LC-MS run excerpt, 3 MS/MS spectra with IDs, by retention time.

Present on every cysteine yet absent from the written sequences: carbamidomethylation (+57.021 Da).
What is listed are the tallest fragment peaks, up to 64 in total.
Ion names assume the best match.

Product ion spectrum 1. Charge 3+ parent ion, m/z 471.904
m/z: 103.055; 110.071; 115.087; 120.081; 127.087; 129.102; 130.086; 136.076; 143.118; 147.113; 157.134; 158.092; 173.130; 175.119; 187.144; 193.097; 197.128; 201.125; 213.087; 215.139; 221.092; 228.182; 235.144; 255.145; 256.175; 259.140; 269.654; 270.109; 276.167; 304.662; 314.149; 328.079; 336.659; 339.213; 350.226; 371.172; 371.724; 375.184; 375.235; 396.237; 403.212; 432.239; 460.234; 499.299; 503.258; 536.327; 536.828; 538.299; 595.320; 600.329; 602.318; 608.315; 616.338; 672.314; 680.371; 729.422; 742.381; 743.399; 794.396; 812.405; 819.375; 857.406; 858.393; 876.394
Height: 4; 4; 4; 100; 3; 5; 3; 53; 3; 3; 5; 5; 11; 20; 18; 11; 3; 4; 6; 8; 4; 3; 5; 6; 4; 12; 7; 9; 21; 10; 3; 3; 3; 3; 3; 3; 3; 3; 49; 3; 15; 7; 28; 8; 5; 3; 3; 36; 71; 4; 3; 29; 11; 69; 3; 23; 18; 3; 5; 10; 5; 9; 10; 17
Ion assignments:
y1 175.119
y2 276.167
y3 375.235
y4 538.299
y4(2+) 269.654
y5 595.320
y6 742.381
y7 857.406
b2 256.175
b3 403.212
b4 460.234
b6 672.314
b6(2+) 336.659
b7 819.375
b8 876.394
y1-NH3 158.092
y2-NH3 259.140
b2-NH3(2+) 120.081
b3-CH4SO 339.213
b4-CH4SO 396.237
b6-CH4SO 608.315
b8-CH4SO 812.405
b8-H2O 858.393
a2 228.182
a4 432.239
internal VT-CO 173.130
internal GY-CO 193.097
internal VT 201.125
internal PD 213.087
internal GY 221.092
internal GPD 270.109
imm Y 136.076
Ranked matches:
- RVM[Oxidation]GPDFGYVTR (prob. 99%)
Calculated monoisotopic mass: 1412.6871 Da; Explained intensity: 79%; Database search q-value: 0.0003; Protein's organism: Homo sapiens; Observed mass: 1412.690 Da; Order not fixed by the main ion series: R1-V2

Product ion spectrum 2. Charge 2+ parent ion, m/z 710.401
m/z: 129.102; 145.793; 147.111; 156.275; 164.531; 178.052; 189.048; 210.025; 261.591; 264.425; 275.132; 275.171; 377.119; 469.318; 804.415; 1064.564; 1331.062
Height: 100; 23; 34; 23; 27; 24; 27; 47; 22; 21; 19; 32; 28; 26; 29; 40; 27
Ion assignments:
y1 147.111
y3 275.171
y9 804.415
y11 1064.564
y1-H2O 129.102
Ranked matches:
- KNILFSGTNVAAGK (prob. 90%)
Calculated monoisotopic mass: 1418.7882 Da; Explained intensity: 43%; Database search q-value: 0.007; Observed mass: 1418.787 Da; Order not fixed by the main ion series: K1-I3, L4-F5, S6-A11, A12-G13

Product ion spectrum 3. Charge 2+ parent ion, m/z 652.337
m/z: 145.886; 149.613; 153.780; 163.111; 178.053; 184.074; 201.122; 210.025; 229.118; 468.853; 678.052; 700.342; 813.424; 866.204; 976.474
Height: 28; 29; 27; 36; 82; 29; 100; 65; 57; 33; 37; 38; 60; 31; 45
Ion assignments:
y5 700.342
y6 813.424
y7 976.474
b2 229.118
a2 201.122
Ranked matches:
- DIVYLYQFSR (prob. 90%)
Calculated monoisotopic mass: 1302.6608 Da; Explained intensity: 43%; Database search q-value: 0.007; Observed mass: 1302.659 Da; Order not fixed by the main ion series: D1-I2, Y6-R10

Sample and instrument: The proteins were cleaved with trypsin. The fragmentation method was HCD, and the measurements were made on Q Exactive.